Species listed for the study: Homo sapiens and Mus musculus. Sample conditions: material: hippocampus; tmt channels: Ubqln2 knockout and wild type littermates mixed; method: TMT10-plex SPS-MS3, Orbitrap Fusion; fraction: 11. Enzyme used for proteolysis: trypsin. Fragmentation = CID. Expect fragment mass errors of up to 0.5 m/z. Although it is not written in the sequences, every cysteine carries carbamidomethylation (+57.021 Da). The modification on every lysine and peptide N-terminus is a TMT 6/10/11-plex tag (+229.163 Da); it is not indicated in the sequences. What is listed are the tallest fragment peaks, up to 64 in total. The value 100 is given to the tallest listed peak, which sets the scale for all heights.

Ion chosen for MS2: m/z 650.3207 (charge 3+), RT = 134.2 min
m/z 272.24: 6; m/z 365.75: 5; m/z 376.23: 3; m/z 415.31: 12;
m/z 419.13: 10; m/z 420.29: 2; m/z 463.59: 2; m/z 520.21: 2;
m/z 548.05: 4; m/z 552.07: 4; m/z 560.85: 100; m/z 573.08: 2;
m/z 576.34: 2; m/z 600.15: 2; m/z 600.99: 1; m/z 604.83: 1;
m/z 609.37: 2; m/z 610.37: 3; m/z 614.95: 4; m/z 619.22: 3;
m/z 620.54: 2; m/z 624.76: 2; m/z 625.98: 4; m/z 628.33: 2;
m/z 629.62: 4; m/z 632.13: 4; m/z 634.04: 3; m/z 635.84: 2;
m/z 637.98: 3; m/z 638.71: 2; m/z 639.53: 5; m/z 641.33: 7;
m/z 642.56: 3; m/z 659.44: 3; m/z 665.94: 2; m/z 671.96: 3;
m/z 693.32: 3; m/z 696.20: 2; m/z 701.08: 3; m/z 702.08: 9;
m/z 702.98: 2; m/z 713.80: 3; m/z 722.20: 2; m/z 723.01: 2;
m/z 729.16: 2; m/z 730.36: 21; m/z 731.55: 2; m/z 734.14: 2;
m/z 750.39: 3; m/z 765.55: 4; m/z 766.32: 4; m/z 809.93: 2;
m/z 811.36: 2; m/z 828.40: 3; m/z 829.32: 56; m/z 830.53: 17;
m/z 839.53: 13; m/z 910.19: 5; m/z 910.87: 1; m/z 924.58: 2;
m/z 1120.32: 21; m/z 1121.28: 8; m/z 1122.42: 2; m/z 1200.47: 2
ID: ANEDAVPLCMAEFPR
Probability correct: 99%
Share of listed intensity explained: 67% | Protein's organism: Mus musculus | Order taken from the database: A1-A5, P7-L8, P14-R15
Annotated peaks:
272.24: y2
415.31: b2 or b6 2+
419.13: y3
420.29: y3 13C
548.05: y4
560.85: y9 2+
610.37: y10 2+
619.22: y5
702.08: a5
730.36: b5
731.55: b5 13C
750.39: y6
829.32: b6
839.53: b13 2+
910.19: y7
1120.32: y9
1121.28: y9 13C